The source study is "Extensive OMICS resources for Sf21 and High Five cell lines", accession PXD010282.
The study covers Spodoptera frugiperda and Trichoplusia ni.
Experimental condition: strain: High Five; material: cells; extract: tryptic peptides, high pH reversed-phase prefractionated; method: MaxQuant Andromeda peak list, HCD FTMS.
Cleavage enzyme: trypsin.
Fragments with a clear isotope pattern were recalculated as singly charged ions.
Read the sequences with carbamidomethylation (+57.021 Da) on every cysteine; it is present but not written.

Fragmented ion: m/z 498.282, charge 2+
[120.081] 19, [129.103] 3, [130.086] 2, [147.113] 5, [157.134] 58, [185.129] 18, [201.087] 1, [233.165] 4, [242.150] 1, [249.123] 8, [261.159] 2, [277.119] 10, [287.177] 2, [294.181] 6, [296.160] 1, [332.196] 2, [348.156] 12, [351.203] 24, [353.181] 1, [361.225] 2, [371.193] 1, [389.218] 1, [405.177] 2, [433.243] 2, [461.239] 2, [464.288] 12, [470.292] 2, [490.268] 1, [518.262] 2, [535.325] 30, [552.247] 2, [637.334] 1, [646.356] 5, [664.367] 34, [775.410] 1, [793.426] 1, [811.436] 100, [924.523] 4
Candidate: ALFEAIGFK
Reliability: 0.99
Lower-ranked matches: n/a
Mods: none
Chemical formula: C49H74N10O12
Theoretical neutral mass: 994.5488 Da
Intensity explained: 96%
Bonds covered: 8 of 8
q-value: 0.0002
Precursor neutral mass: 994.549 Da
Explained peaks: imm(F) = 120.081; y1-H2O = 129.103; y1-NH3 = 130.086; y1 = 147.113; a2 = 157.134; b2 = 185.129; internal EA = 201.087; internal LF-CO = 233.165; internal AIG = 242.150; internal FE-CO = 249.123; internal LF = 261.159; internal FE = 277.119; y2 = 294.181; b3 = 332.196; internal FEA = 348.156; y3 = 351.203; internal EAIG = 371.193; internal AIGF = 389.218; a4 = 433.243; b4 = 461.239; y4 = 464.288; y5 = 535.325; y6-H2O = 646.356; y6 = 664.367; y7-H2O = 793.426; y7 = 811.436; y8 = 924.523